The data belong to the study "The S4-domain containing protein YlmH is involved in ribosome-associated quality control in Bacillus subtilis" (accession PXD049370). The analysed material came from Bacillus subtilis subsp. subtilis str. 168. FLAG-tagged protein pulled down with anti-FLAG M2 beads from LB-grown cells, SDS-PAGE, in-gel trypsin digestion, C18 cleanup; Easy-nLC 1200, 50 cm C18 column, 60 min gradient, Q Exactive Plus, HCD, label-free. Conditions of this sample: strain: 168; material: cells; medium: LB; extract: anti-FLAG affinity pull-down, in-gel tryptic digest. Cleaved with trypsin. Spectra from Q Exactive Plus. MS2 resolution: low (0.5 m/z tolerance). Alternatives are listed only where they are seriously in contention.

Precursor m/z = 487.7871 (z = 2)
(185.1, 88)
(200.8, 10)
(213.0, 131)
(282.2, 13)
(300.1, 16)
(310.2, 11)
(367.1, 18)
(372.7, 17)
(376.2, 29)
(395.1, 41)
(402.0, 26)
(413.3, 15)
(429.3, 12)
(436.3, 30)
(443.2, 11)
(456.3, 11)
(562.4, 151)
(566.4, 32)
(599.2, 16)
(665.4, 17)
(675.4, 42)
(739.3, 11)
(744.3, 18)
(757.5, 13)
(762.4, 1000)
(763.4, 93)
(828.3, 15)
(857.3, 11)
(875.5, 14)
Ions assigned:
y7 762.4
y5 562.4
b2 213.0
y7 iso1 763.4
a2 185.1
y6 675.4
b4-H2O 395.1
y4 376.2
Proposed sequence: VISIWSAAK (confident, 99%)
Calculated mass: 973.5597 Da
Share of listed intensity explained: 82%
Bonds covered: 4 of 8
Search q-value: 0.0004
From protein: DNA-directed RNA polymerase subunit beta' (rpoC, P37871)
Neutral mass: 973.560 Da
Stretches of unproven order: V1-I2, S6-K9